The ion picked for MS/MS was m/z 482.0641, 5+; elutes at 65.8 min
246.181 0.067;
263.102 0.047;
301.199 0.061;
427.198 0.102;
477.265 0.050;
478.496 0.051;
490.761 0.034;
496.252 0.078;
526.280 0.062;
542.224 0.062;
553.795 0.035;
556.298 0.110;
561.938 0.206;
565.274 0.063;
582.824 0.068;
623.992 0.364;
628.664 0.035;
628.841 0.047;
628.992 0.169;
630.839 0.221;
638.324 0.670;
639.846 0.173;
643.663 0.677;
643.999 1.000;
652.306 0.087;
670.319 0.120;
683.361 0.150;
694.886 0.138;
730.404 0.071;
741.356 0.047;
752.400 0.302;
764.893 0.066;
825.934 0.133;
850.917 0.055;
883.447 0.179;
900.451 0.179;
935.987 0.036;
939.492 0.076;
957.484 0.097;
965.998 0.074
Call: unidentified
Neutral mass: 2405.284 Da

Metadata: Recorded for this sample: organism: Homo sapiens; method: Orbitrap Fusion Lumos, trypsin digest, EThcD. The protease here was trypsin. Precursors were fragmented using EThcD.